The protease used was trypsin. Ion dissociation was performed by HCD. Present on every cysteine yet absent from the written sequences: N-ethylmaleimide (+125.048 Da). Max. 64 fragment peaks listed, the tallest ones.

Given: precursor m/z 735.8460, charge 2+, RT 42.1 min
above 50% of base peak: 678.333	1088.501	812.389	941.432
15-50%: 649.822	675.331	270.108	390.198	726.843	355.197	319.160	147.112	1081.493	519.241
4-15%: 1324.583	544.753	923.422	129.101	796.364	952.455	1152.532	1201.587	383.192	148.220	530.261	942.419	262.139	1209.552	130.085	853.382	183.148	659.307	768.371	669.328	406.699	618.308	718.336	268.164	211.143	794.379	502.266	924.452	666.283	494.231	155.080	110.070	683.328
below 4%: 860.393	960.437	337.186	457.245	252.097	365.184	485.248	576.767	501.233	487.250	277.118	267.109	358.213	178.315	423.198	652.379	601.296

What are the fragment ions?
110.07: H immonium, 129.10: y1-H2O, 130.09: y1-NH3, 147.11: y1, 155.08: internal GP, 183.15: internal PL-CO, 211.14: internal PL, 252.10: b3-H2O, 262.14: y2, 267.11: internal EH, 268.16: internal GPL, 270.11: b3, 277.12: internal FE, 319.16: y3, 355.20: a4, 358.21: internal PLF, 365.18: b4-H2O, 383.19: b4, 390.20: y4, 406.70: y8++, 423.20: internal EHGV, 501.23: y5-H2O, 502.27: a5, 519.24: y5, 530.26: b5, 544.75: y10++, 576.77: b11++, 601.30: y11++, 618.31: y6, 649.82: y12++, 659.31: b6, 669.33: y13-H2O++, 675.33: y7, 678.33: y13++, 726.84: prec-H2O++, 768.37: a7, 794.38: y8-H2O, 796.36: b7, 812.39: y8, 853.38: b8, 923.42: y9-H2O, 924.45: a9, 941.43: y9, 952.46: b9, 1081.49: b10, 1088.50: y10, 1152.53: b11, 1201.59: y11, 1209.55: b12, 1324.58: b13

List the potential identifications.
#1 DGPLFEHGVEAGDK [0.99]

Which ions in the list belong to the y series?
y1, y2, y3, y4, y5, y6, y7, y8, y9, y10, y11, y12 and y13.

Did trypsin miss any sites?
Zero.

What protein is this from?
dolichyl-phosphate-mannose--protein mannosyltransferase (FGENESH: predicted gene_1.351, A0A0K3C7N4, Rhodotorula toruloides), residues 887 to 900.